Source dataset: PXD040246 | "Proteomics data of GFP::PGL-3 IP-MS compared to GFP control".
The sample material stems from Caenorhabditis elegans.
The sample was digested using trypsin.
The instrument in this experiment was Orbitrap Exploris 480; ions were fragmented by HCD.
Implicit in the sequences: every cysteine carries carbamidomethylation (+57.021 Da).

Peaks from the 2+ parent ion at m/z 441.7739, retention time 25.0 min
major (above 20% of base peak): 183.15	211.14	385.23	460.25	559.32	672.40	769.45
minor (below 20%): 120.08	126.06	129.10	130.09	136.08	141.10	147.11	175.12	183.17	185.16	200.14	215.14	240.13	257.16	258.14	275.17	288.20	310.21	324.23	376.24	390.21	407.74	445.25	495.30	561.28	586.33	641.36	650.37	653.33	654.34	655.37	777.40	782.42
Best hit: IPLVGQQK - 99%
Modifications: none; Theoretical neutral mass: 881.5335 Da; Mass error: -0.2 ppm; Intensity explained: 82%; Backbone bonds with an ion: 6 of 7; Taxon: Caenorhabditis elegans; Neutral mass: 881.533 Da
Peaks accounted for: 129.10 y1-H2O, 130.09 y1-NH3, 147.11 y1, 183.15 a2, 211.14 b2, 257.16 y2-H2O, 258.14 y2-NH3, 275.17 y2, 310.21 int(PLV), 324.23 b3, 385.23 y7++, 460.25 y4, 559.32 y5, 655.37 y6-NH3, 672.40 y6, 769.45 y7